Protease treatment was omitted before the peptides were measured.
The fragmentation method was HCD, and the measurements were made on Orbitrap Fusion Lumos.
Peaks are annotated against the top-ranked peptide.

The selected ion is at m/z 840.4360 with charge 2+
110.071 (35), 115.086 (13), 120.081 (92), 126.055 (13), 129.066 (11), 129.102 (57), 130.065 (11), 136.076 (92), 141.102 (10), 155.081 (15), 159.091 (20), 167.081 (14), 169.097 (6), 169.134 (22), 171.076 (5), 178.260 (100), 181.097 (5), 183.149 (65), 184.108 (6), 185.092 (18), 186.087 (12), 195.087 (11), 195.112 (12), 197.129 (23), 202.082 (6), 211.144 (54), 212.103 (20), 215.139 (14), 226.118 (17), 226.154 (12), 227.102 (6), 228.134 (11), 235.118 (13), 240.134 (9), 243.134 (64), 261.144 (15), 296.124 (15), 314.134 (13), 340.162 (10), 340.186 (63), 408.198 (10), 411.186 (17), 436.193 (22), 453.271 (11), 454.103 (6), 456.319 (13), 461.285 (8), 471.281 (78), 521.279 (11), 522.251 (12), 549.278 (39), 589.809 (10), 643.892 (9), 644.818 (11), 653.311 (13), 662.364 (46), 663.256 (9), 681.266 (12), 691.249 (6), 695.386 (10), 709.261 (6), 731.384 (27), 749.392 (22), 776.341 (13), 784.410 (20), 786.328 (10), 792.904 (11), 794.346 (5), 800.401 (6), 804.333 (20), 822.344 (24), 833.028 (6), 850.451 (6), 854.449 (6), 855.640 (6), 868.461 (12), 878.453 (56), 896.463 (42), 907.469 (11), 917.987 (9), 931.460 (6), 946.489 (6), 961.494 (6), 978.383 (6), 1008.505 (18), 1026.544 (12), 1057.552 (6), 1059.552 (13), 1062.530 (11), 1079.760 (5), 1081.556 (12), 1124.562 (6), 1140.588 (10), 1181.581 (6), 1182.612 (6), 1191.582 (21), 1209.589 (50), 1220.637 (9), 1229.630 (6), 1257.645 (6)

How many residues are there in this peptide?
Its length is 15 residues.

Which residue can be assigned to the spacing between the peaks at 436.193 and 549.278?
The match is leucine or isoleucine (L/I): gap 113.085, residue mass 113.084.

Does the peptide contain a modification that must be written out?
No, nothing to report.

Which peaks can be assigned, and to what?
120.08 (immonium F), 471.28 (y4), 243.13 (y2-18), 340.19 (internal EPL), 878.45 (b8-18), 1209.59 (b11), 662.36 (b6), 896.46 (b8), 549.28 (b5), 110.07 (immonium H), 731.38 (b7-18), 749.39 (b7), 436.19 (b4), 1191.58 (b11-18), 784.41 (y7), 411.19 (internal PSEP), 261.14 (y2), 296.12 (internal PSE-18), 653.31 (internal PSEPLE), 314.13 (internal PSE), 868.46 (a8), 521.28 (a5), 453.27 (y4-18), 1062.53 (b10-18), 644.82 (b12-18^2), 695.39 (internal PHLLSF), 408.20 (a4), 461.29 (internal PHLL), 202.08 (b2)

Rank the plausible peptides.
1) SNPHLLSFPSEPLEL [0.99]

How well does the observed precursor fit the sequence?
The calculated m/z comes out at 840.4356, for an error of +0.5 ppm.

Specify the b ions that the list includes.
b2, b4, b5, b6, b7, b8 and b11.

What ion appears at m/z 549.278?
The peak at m/z 549.278 comes from b5, that is, the first 5 residues (SNPHL), charge 1+.

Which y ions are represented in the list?
y2, y4 and y7.